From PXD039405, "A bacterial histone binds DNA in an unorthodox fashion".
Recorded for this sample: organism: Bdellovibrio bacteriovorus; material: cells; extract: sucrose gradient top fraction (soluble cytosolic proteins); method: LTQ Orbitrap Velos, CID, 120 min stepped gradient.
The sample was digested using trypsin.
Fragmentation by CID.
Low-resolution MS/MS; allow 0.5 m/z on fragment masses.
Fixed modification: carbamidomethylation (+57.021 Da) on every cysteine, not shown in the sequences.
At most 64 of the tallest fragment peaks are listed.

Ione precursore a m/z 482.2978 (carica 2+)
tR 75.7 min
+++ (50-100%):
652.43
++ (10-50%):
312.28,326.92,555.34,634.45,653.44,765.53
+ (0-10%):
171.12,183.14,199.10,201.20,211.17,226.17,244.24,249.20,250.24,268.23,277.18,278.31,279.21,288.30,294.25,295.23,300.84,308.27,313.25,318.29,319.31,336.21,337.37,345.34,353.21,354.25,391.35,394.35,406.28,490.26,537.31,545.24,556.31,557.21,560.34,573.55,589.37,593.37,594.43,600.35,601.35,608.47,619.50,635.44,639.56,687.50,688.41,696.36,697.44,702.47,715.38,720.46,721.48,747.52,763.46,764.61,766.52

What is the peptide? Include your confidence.
1) TPLPPLTPK 0.99

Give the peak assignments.
652.43 is y6, 653.44 is y6 M+1, 312.28 is b3, 326.92 is y6++, 555.34 is y5, 765.53 is y7, 634.45 is y6-H2O, 294.25 is b3-H2O, 766.52 is y7 M+1, 556.31 is y5 M+1, 199.10 is b2, 720.46 is b7, 171.12 is a2, 244.24 is y2, 747.52 is y7-H2O, 537.31 is y5-H2O, 619.50 is b6, 721.48 is b7 M+1

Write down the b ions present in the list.
b2, b3, b6 and b7.

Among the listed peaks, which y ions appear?
y2, y5, y6 and y7.

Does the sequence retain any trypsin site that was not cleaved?
Missed sites: 0.

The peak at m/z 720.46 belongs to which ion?
The annotation at m/z 720.46 is b7, which stands for the first 7 residues (TPLPPLT), charge 1+.